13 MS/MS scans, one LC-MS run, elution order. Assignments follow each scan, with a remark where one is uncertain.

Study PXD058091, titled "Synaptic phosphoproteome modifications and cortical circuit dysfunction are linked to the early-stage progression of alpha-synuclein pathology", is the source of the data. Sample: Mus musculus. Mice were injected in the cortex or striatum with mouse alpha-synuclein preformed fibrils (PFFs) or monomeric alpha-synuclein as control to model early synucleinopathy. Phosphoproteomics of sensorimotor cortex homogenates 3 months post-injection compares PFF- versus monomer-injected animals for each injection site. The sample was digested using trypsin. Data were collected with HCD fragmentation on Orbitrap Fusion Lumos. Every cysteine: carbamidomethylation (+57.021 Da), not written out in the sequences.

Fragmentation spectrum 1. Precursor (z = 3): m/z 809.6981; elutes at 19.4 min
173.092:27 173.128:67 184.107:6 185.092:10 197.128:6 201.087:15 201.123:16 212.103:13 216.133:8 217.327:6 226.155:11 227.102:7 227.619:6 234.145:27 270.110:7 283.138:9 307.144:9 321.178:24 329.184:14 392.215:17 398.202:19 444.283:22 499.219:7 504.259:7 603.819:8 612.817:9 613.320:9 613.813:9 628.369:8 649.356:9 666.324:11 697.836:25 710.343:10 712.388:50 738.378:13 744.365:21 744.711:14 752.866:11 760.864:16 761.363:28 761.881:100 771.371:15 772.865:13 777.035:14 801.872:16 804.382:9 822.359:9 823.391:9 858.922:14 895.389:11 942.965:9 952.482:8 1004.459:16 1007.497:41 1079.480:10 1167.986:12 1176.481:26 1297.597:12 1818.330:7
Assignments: y2 = 234.145, y3 = 321.178, y4 = 392.215, y7 = 649.356, y11 = 1007.497, y11^2 = 504.259, b2 = 201.123, b3 = 329.184, y2-18 = 216.133, b4-98 = 398.202, b13-98^2 = 710.343, a2 = 173.128, precursor-98^3 = 777.035
Best match: SIQS(ph)VKTSRDAS(ph)PSSSSAVASSK (unlikely); alternatively SIQSVKTS(ph)RDAS(ph)PSSSSAVASSK (unlikely); alternatively SIQSVKT(ph)SRDAS(ph)PSSSSAVASSK (unlikely); alternatively SIQS(ph)VKTS(ph)RDASPSSSSAVASSK (unlikely)
These differ only in where the modification sits.

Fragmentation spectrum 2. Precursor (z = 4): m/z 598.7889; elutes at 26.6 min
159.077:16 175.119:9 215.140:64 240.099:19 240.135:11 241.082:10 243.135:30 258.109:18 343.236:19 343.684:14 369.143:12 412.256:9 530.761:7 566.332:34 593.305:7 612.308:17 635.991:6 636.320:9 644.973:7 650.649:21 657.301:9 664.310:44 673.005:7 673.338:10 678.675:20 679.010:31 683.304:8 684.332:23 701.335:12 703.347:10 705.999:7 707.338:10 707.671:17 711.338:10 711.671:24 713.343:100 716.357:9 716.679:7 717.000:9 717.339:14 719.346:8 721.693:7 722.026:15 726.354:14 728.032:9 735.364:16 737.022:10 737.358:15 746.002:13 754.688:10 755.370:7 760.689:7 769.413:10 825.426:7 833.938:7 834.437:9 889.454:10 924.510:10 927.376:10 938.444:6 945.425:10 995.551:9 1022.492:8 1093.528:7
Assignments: y3 = 343.236, y6 = 664.310, y9 = 1022.492, y10 = 1093.528, y19^3 = 717.339, b2 = 243.135, y4-98 = 412.256, y6-98 = 566.332, y9-98 = 924.510, y10-98 = 995.551, y13-18^2 = 716.357, y15-98^2 = 769.413, y16-98^2 = 833.938, y17-17^2 = 938.444, a2 = 215.140, y16-98^2 isotope = 834.437
Best match: LEQEQEGEKDIATEKPGS(ph)PVK (probable)
Chemical formula: C98H163N26O41P | Calculated monoisotopic mass: 2391.1207 Da | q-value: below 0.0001

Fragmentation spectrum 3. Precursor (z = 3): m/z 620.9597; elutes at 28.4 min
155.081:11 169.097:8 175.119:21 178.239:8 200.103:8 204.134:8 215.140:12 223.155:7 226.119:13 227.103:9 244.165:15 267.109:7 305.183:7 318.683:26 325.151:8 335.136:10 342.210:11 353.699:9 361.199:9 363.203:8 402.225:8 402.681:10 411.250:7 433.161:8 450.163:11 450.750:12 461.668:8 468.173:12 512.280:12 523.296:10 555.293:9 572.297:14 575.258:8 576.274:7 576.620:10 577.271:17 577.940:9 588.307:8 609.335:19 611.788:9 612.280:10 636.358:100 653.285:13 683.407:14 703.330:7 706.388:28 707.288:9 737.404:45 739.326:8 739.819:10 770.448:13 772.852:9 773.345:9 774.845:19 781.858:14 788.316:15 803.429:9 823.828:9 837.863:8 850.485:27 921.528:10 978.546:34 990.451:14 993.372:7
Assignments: y1 = 175.119, y3 = 411.250, y5 = 636.358, y5^2 = 318.683, y6 = 737.404, y7 = 850.485, y8 = 921.528, y9 = 978.546, b2 = 200.103, b11-18 = 993.372
Best match: QAS(ph)TDAGTAGALTPQHVR (possible); alternatively QAST(ph)DAGTAGALTPQHVR (unlikely); alternatively QASTDAGT(ph)AGALTPQHVR (unlikely)
These differ only in where the modification sits.

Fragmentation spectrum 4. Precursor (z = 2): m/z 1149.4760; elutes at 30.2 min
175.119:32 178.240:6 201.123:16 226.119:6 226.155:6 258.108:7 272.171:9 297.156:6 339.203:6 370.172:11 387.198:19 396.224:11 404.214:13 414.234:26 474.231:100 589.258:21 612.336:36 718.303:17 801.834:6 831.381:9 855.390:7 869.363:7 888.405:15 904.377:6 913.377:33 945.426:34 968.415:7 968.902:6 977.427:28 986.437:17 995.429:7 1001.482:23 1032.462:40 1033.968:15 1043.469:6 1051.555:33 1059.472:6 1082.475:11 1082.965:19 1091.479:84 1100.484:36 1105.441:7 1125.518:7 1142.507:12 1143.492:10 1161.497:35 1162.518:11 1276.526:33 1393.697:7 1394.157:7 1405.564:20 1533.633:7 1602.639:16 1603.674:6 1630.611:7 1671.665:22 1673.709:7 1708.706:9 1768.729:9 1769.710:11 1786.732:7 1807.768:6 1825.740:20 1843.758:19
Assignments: y1 = 175.119, y3 = 387.198, y4 = 474.231, y5 = 589.258, y6 = 718.303, y7 = 831.381, y8 = 888.405, y9 = 945.426, y10 = 1032.462, y11 = 1161.497, y12 = 1276.526, y13 = 1405.564, y14 = 1533.633, b4 = 414.234, y3-17 = 370.172, y11-18 = 1143.492, y15-98 = 1602.639, y15-98^2 = 801.834, y17-98 = 1786.732, y18-98 = 1843.758, y19-98^2 = 986.437, y20-18^2 = 1082.965, b3-18 = 339.203, b4-18 = 396.224, a2 = 201.123, precursor-98^2 = 1100.484, internal-QE = 258.108
Best match: DLKGPSS(ph)QEDESGGLEDSPDR (likely); alternatively DLKGPS(ph)SQEDESGGLEDSPDR (unlikely)
These differ only in where the modification sits.

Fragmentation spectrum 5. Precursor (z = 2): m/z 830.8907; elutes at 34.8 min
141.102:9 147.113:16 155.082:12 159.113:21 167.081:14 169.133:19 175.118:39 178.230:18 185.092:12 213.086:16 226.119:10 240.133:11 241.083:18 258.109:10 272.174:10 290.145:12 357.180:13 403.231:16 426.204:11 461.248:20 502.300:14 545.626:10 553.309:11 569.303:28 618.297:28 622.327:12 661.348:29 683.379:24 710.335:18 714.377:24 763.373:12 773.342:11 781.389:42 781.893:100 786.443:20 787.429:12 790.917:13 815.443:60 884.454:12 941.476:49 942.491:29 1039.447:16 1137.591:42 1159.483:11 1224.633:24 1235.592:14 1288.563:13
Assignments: y1 = 175.118, y4 = 461.248, y8 = 815.443, y10 = 1039.447, y12 = 1235.592, y12^2 = 618.297, y14^2 = 710.335, b2 = 155.082, b5 = 426.204, b7 = 622.327, y9-98 = 884.454, y10-98 = 941.476, y12-98 = 1137.591, y12-98^2 = 569.303, y13-98 = 1224.633, y14-98^2 = 661.348, precursor-98^2 = 781.893, internal-PS-18 = 167.081, internal-PS = 185.092
Best match: GPSPSPVGS(ph)PASVAQSR (confident)
Chemical formula: C66H110N21O27P | Calculated monoisotopic mass: 1659.7618 Da | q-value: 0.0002

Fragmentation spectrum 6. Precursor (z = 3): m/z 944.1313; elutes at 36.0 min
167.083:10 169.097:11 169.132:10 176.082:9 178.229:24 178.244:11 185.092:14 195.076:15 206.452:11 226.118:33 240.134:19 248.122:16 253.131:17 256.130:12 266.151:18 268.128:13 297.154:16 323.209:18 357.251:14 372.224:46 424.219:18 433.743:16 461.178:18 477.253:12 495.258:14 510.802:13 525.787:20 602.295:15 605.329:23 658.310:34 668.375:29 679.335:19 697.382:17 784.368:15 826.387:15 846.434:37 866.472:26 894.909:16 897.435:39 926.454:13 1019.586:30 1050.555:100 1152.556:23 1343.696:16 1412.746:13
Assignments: y3 = 372.224, y6 = 668.375, y8 = 866.472, y8^2 = 433.743, y9^2 = 477.253, y10 = 1050.555, y10^2 = 525.787, b6 = 658.310, b8 = 826.387, b9 = 897.435, b12 = 1152.556, y14-98 = 1412.746, b5-18^2 = 256.130, internal-SP-18 = 167.083, internal-PA = 169.097, internal-SP = 185.092, internal-QP = 226.118, internal-PAA = 240.134, internal-PAP = 266.151, internal-PAQ = 297.154, internal-PASPA = 424.219, internal-PS(ph)PV = 461.178, internal-PTPAQ = 495.258
Best match: AAEEKEPAAPASPAPS(ph)PVPSPTPAQPQK (probable)
Chemical formula: C121H193N32O44P | Calculated monoisotopic mass: 2829.3586 Da | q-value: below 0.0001

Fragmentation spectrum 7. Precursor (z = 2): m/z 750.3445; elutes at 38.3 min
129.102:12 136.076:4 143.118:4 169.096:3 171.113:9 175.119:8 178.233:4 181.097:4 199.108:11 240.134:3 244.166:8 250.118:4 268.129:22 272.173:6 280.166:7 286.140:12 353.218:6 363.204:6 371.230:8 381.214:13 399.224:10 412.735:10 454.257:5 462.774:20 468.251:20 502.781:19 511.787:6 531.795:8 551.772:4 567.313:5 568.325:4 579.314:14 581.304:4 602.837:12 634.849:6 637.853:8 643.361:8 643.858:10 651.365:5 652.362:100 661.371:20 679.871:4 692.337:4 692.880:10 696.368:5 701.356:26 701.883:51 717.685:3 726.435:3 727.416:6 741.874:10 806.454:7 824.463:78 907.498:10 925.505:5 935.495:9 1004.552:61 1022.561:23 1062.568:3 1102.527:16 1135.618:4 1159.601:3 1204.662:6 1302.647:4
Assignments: y1 = 175.119, y2 = 272.173, y7 = 726.435, y9^2 = 462.774, b2 = 171.113, y9-17^2 = 454.257, a2 = 143.118, precursor-98^2 = 701.356
Best match: GLAS(ph)S(ph)PTGGALRPR (probable)
Chemical formula: C56H100N20O24P2 | Calculated monoisotopic mass: 1498.6695 Da | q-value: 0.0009

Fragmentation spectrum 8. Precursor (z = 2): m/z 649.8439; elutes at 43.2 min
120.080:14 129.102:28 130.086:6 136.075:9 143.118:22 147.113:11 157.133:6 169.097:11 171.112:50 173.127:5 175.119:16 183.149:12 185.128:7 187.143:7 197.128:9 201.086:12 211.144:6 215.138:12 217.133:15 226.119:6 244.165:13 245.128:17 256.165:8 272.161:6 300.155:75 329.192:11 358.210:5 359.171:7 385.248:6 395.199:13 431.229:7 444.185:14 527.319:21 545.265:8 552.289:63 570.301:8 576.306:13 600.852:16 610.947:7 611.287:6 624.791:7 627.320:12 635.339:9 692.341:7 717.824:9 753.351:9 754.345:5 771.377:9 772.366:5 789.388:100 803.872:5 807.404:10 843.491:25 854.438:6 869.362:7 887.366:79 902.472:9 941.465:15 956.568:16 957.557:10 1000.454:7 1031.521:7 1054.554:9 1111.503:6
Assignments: y1 = 147.113, y2 = 244.165, y7 = 854.438, y8 = 941.465, y9 = 1054.554, y10^2 = 576.306, b2 = 245.128, b3 = 358.210, y1-18 = 129.102, y1-17 = 130.086, y8-98 = 843.491, y9-98 = 956.568, y10-98^2 = 527.319, a2 = 217.133, precursor-98^2 = 600.852, imm F = 120.080
Best match: FPISTTKIS(ph)PK (likely); alternatively FPISTT(ph)KISPK (unlikely); alternatively FPIST(ph)TKISPK (unlikely)
These differ only in where the modification sits.

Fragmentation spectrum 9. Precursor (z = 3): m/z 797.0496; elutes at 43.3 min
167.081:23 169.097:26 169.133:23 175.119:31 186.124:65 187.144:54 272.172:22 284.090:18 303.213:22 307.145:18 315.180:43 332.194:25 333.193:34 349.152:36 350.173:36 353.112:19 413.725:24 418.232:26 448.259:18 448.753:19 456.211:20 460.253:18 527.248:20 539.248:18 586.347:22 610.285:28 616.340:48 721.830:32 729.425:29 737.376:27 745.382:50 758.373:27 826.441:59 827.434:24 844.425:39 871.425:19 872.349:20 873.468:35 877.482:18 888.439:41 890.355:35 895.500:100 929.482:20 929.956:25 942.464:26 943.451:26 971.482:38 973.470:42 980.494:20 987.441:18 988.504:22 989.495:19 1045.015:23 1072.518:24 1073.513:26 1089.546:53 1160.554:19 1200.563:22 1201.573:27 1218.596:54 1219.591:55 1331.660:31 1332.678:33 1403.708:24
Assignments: y3 = 332.194, y4 = 460.253, y6 = 616.340, y7 = 745.382, y8 = 873.468, y9 = 988.504, y10 = 1089.546, y11 = 1218.596, y12 = 1331.660, y14^2 = 737.376, y16^2 = 844.425, b2 = 186.124, b3 = 333.193, y9-17 = 971.482, y10-17 = 1072.518, y11-18 = 1200.563, y11-17 = 1201.573, y18-17^2 = 929.956, b2-17 = 169.097, b3-18 = 315.180, b19-98^2 = 980.494, y10-17 isotope = 1073.513, y11 isotope = 1219.591
Best match: GKFT(ph)TSDVAAIETDKEGVQNAK (possible); alternatively GKFTTS(ph)DVAAIETDKEGVQNAK (unlikely); alternatively GKFTT(ph)SDVAAIETDKEGVQNAK (unlikely)
These differ only in where the modification sits.

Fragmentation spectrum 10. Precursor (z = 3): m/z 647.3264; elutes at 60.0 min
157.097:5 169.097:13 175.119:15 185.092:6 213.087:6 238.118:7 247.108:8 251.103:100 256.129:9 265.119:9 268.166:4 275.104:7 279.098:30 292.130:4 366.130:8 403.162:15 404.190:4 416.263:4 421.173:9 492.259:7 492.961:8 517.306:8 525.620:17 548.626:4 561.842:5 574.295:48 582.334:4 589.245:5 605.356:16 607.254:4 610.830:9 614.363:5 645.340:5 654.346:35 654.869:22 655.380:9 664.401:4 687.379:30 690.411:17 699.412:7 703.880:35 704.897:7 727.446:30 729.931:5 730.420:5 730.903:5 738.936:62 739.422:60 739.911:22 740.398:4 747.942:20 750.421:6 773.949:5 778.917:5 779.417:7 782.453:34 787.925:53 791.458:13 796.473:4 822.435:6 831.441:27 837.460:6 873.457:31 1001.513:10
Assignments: y1 = 175.119, y3 = 416.263, y4 = 517.306, y6 = 727.446, y10^2 = 610.830, y11^2 = 654.346, y12^2 = 703.880, y14^2 = 787.925, y14^3 = 525.620, y15^2 = 831.441, b2 = 279.098, b3 = 366.130, y7-98 = 796.473, y10-98^2 = 561.842, y11-98^2 = 605.356, y11-18^2 = 645.340, y13-98^2 = 690.411, y14-98^2 = 738.936, y14-18^2 = 778.917, y14-17^2 = 779.417, y15-98^2 = 782.453, y15-18^2 = 822.435, a2 = 251.103, internal-SP-28 = 157.097, internal-PA = 169.097, internal-SP = 185.092, internal-SPA-18 = 238.118, internal-SPA = 256.129, internal-PAV = 268.166
Best match: DYSPAVSGLRS(ph)PITIQR (confident)
Chemical formula: C81H135N24O29P | Calculated monoisotopic mass: 1938.9564 Da
Further peaks fit a co-eluting peptide: EYQWIGLNDR (2+, m/z 647.32): y3 = 404.190, b3 = 421.173, y5 = 574.295, b4 = 607.254, y6 = 687.379, y7 = 873.457, y8 = 1001.513

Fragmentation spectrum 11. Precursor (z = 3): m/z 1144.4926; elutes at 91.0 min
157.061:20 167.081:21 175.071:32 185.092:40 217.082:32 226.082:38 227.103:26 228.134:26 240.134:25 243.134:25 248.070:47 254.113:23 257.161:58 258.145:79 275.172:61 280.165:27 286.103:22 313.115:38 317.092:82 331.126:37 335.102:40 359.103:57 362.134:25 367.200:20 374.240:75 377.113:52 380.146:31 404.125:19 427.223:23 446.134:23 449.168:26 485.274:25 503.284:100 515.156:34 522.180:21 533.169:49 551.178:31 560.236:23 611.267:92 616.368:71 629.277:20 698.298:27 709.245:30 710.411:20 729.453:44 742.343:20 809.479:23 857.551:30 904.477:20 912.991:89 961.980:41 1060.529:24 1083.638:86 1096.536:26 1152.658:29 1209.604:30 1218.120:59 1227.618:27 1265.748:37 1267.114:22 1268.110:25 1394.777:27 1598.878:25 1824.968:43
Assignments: y2 = 275.172, y3 = 374.240, y4 = 503.284, y5 = 616.368, y6 = 729.453, y7 = 857.551, y9 = 1083.638, y16^2 = 961.980, b2 = 175.071, b3 = 335.102, b5 = 551.178, y2-18 = 257.161, y2-17 = 258.145, y4-18 = 485.274, y10-98 = 1152.658, y11-98 = 1265.748, y14-98 = 1598.878, y16-98 = 1824.968, y16-98^2 = 912.991, y22-98^2 = 1267.114, b2-18 = 157.061, b3-18 = 317.092, b4-18 = 404.125, b5-18 = 533.169, internal-SP-18 = 167.081, internal-SP = 185.092, internal-SE = 217.082, internal-PE = 227.103, internal-VQ = 228.134, internal-IE = 243.134, internal-SC = 248.070, internal-CSE-18 = 359.103, internal-SEY-18 = 362.134, internal-CSE = 377.113, internal-SEY = 380.146, internal-PEGFE = 560.236, internal-PSIES(ph)D = 709.245, internal-PEKIIE = 710.411
Best match: SSCSEYSPSIES(ph)DPEGFEIS(ph)PEKIIEVQK (likely); alternatively SSCSEYSPS(ph)IESDPEGFEIS(ph)PEKIIEVQK (unlikely)
These differ only in where the modification sits.

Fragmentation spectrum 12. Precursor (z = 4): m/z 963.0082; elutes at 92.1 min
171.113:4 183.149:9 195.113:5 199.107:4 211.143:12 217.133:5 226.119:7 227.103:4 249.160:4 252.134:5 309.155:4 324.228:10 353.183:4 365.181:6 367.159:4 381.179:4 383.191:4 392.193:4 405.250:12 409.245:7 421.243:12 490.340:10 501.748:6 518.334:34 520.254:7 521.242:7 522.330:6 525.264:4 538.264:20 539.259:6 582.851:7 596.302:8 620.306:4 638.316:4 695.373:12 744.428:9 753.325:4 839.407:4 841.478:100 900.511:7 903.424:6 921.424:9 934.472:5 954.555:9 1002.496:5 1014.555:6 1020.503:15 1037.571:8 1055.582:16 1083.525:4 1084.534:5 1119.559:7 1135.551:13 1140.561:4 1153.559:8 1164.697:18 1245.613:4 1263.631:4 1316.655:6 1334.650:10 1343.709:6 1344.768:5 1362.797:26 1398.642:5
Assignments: y8 = 744.428, y9 = 841.478, y9^2 = 421.243, y10 = 954.555, y12 = 1164.697, y12^2 = 582.851, y14 = 1362.797, b11 = 1153.559, b4-98 = 309.155, b6-98 = 538.264, b11-98 = 1055.582, b11-18 = 1135.551, internal-AV = 171.113, internal-PL-28 = 183.149, internal-PP = 195.113, internal-TP = 199.107, internal-PL = 211.143, internal-QP = 226.119, internal-PGP = 252.134, internal-PLL = 324.228, internal-TPGP = 353.183, internal-PGPD = 367.159, internal-PPST = 383.191, internal-PPPL = 405.250, internal-PTPL = 409.245, internal-PPPLL = 518.334, internal-PTPLL = 522.330, internal-PPSATA = 525.264
Best match: AS(ph)PATQPPPLLPPSTPGPDATVVGSAPTPLLPPSATAAVK (possible); alternatively ASPAT(ph)QPPPLLPPSTPGPDATVVGSAPTPLLPPSATAAVK (unlikely)
These differ only in where the modification sits.

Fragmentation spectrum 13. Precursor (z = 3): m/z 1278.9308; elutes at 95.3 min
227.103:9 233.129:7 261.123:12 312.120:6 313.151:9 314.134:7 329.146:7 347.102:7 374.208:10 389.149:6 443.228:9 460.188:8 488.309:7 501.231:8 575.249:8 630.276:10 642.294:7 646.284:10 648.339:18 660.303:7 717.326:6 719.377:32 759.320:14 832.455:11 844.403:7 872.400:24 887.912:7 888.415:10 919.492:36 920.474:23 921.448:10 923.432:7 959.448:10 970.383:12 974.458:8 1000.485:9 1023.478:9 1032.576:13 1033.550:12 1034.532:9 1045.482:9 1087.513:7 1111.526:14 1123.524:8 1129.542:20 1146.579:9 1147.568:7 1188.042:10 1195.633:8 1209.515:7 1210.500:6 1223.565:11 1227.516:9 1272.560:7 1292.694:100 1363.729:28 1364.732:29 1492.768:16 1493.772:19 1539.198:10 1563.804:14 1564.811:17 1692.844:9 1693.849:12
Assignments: y4 = 488.309, y5 = 648.339, y6 = 719.377, y7 = 832.455, y8 = 919.492, y9 = 1032.576, y10 = 1195.633, y11 = 1292.694, y12 = 1363.729, y13 = 1492.768, y14 = 1563.804, y15 = 1692.844, b8 = 970.383, b10 = 1227.516, b5-98 = 501.231, b6-98 = 630.276, b7-98 = 759.320, b8-98 = 872.400, b9-98 = 1000.485, b10-98 = 1129.542, b10-18 = 1209.515, b10-17 = 1210.500, b16-98^2 = 887.912, b17-98^2 = 923.432, internal-EP = 227.103, internal-PY-28 = 233.129, internal-PY = 261.123, internal-PES = 314.134, internal-AQE = 329.146, internal-ACD = 347.102, internal-PYI = 374.208, internal-CDL = 389.149, internal-IACD = 460.188, internal-PESFN = 575.249, internal-PESFNA = 646.284, b16-98^2 isotope = 888.415, y12 isotope = 1364.732, y13 isotope = 1493.772, y14 isotope = 1564.811, y15 isotope = 1693.849
Best match: TSDS(ph)KEEIKEPESFNAAAQEAEAPYISIACDLIK (possible); alternatively TS(ph)DSKEEIKEPESFNAAAQEAEAPYISIACDLIK (unlikely); alternatively T(ph)SDSKEEIKEPESFNAAAQEAEAPYISIACDLIK (unlikely)
These differ only in where the modification sits.